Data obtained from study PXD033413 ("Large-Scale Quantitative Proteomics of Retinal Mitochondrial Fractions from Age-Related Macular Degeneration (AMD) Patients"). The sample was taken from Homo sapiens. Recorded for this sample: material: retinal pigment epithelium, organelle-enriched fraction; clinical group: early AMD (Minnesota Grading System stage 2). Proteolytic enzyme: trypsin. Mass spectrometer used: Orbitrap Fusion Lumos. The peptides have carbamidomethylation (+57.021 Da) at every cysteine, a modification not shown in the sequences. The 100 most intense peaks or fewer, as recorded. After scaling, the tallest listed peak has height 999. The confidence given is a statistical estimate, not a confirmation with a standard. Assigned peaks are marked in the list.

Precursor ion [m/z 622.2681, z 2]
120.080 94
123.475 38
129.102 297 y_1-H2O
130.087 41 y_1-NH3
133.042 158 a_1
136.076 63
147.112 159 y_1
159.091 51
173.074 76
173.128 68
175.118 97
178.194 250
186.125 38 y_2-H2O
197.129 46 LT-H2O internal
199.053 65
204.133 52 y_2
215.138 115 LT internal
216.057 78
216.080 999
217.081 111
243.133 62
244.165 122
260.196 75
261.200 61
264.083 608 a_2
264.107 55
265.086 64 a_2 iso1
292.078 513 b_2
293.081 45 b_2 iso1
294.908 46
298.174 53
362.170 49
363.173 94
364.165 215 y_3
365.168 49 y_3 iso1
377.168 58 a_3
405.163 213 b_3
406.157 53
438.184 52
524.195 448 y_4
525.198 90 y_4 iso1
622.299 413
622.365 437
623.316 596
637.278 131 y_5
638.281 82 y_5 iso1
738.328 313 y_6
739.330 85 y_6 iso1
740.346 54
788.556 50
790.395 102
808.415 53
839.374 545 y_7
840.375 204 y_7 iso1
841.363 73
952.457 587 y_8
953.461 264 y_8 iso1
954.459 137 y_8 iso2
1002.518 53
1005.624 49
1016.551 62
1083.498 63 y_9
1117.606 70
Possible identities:
#1 CMLTTICCGK - 99%
Formula: C48H86N14O16S4; Calculated mass: 1242.5229 Da; Matched intensity: 54%; Backbone bonds with an ion: 9 of 9; Taxon: Homo sapiens; Cleavage: one end was not made by the enzyme; Order taken from the database: none